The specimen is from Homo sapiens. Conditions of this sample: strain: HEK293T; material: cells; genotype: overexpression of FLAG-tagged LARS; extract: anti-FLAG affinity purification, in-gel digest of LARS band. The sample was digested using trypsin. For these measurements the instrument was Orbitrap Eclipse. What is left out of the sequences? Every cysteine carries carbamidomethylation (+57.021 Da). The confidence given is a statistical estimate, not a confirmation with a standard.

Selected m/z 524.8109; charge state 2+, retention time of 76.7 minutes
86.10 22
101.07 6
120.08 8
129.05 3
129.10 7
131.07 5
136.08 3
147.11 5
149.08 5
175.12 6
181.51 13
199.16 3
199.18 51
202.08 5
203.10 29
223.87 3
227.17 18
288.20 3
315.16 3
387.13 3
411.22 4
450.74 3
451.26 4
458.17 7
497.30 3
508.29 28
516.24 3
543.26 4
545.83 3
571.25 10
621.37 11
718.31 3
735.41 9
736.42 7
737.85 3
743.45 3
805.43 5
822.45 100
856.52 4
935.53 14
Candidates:
  LLSNLGYLR	almost certain
Modified residues: none; Chemical formula: C48H81N13O13; Mass error: -0.4 ppm; Explained intensity: 67%; Protein's organism: Homo sapiens; Peptide ends: one end was not made by the enzyme
Fragment ions: {"y7": 822.45, "a2": 199.18, "y4": 508.29, "immonium L/I": 86.10, "b2": 227.17, "y8": 935.53, "y5": 621.37, "y6": 735.41, "y1": 175.12, "SN internal": 202.08, "y7-NH3": 805.43, "y3": 451.26, "b4-NH3": 411.22, "LSN internal": 315.16, "immonium Y": 136.08, "y2": 288.20}